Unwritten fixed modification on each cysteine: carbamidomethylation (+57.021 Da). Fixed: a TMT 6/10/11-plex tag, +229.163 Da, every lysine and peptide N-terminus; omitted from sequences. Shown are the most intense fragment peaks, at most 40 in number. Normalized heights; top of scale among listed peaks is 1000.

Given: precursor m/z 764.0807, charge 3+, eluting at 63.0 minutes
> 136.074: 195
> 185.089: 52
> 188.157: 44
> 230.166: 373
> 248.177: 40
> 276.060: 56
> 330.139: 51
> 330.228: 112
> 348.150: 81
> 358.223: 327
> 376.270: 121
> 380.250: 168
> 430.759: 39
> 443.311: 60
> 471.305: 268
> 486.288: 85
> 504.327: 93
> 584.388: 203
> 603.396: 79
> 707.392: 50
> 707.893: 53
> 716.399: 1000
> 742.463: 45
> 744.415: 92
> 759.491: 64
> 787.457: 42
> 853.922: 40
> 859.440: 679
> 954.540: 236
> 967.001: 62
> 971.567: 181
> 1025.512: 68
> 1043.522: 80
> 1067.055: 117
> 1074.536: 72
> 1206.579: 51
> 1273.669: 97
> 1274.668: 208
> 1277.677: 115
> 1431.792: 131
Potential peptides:
#1 QLICDPSYIPDRVQK: 99%
Mods: only the fixed ones
Mass error: -15.4 ppm
Explained intensity: 87%
Bond coverage: 12 of 14
Protein match: Rab GDP dissociation inhibitor alpha (Gdi1, P50396)
Protein positions: 279-293
Organism: Mus musculus
Precursor neutral mass: 2289.220 Da
Residues the ladder does not order: P6-S7, P10-D11
Assigned peaks:
716.399	y10 2+
859.440	b5
230.166	whole tag
358.223	b1
471.305	b2
954.540	y6-NH3
584.388	b3
136.074	Imm-Y
971.567	y6
380.250	y4 2+
1431.792	y10
376.270	y1
330.228	a1
504.327	y2
744.415	b4
486.288	y6 2+
348.150	internal-PSY
1043.522	b7
603.396	y3
1025.512	b7-H2O
759.491	y4
967.001	y14 2+
443.311	a2
276.060	internal-CD
707.893	y10-NH3 2+
185.089	internal-PS
330.139	internal-PSY-H2O
1206.579	b8
707.392	y10-H2O 2+
742.463	y4-NH3
853.922	y12 2+

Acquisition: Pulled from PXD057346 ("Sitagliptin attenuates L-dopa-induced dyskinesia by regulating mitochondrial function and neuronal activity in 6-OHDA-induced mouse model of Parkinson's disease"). This sample is of Mus musculus origin. Enzyme used for proteolysis: trypsin. Fragmentation by HCD; spectra measured on Orbitrap Exploris 240.